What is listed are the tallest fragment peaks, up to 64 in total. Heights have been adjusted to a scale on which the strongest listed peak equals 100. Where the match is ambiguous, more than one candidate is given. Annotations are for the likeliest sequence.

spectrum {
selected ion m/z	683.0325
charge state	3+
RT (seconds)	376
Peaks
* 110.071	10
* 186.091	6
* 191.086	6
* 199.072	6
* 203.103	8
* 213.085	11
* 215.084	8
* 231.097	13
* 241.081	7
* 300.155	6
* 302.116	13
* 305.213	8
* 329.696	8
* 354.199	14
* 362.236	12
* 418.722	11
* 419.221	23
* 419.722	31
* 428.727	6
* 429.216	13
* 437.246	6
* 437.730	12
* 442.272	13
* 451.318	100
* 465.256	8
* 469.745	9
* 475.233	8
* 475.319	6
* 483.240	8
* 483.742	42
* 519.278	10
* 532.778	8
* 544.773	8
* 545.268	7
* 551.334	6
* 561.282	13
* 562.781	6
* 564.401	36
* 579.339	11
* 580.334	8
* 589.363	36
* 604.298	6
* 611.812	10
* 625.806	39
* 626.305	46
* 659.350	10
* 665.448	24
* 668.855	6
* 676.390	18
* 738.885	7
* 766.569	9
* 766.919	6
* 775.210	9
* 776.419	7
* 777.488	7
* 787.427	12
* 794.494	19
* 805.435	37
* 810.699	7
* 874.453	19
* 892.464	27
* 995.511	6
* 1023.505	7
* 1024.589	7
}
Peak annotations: 451.318 y1 | 564.401 y2 | 665.448 y3 | 794.494 y4 | 1024.589 y6 | 362.236 b1 | 475.319 b2 | 589.363 b3 | 676.390 b4 | 805.435 b5 | 892.464 b6 | 1023.505 b7 | 787.427 b5-H2O | 874.453 b6-H2O | 995.511 a7 | 305.213 intact tag
Sequences that fit:
- [TMTpro]-GLNSESMTEETLK[TMTpro] (99%)
Modifications: a TMTpro tag on the N-terminus and a TMTpro tag on K13
Mass error: -2.1 ppm
Matched intensity: 40%
Cleavages seen: 11 of 12
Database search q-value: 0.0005
Source protein: Carbamoyl-phosphate synthase [ammonia], mitochondrial (CPS1, P31327)
Protein positions: 893-905
Neutral mass: 2046.076 Da
Residues whose order the peaks leave open: T8-E9

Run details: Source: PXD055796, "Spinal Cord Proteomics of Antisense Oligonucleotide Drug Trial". Sample from Homo sapiens. Protease used: trypsin. Fragmentation: HCD; instrument: Orbitrap Astral.